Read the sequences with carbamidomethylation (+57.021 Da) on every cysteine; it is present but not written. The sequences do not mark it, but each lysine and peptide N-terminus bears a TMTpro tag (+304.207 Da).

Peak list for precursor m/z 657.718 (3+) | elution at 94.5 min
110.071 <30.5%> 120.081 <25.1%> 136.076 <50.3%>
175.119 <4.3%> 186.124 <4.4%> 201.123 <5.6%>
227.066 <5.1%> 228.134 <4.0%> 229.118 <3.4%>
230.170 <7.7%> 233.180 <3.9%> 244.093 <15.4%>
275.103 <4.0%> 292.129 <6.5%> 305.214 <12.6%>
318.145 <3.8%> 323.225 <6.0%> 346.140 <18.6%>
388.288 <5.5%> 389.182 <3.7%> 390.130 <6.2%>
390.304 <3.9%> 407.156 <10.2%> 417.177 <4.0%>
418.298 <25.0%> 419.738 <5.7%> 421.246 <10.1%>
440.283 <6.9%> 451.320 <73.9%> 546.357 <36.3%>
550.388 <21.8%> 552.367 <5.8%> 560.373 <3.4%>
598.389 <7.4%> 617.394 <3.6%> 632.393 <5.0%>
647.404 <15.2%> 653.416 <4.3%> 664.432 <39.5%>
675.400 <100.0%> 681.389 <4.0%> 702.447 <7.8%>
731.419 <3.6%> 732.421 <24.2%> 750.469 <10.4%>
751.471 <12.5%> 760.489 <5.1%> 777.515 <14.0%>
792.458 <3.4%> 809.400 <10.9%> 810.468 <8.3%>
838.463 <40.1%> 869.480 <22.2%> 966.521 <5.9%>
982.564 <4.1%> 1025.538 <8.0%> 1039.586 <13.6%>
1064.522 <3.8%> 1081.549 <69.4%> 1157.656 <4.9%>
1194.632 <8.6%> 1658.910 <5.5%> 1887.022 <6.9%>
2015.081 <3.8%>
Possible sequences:
1. LQEYQDLLNVK - 0.99
Modifications: only the fixed ones | Formula: C77[13C]14H149N17[15N]4O26 | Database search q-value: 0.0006 | Protein match: Glial fibrillary acidic protein (Gfap, P47819) | Position in protein: 344-354 | Taxon: Rattus norvegicus | Neutral mass: 1970.132 Da
Peak annotations:
b3	675.40
y1	451.32
b6	1081.55
imm. Y	136.08
b4	838.46
y3	664.43
b2	546.36
b1	418.30
y2	550.39
internal QD	244.09
a3	647.40
y4	777.52
whole tag	305.21
internal YQD	407.16
b7	1194.63
a4	810.47
internal YQ	292.13
b5	966.52
internal DL-CO	201.12
y4-NH3	760.49
internal LN	228.13
a1	390.30
b6-NH3	1064.52
internal DL	229.12

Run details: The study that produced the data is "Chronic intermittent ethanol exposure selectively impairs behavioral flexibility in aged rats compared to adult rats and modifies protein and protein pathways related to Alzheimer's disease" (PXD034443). Sample: Rattus norvegicus. Sample details: material: hippocampus; time: young adult (8 weeks old at start); tmt mix: ethanol gavage and water gavage rats; fraction: 7. The sample was digested using trypsin. For these measurements the instrument was Q Exactive HF.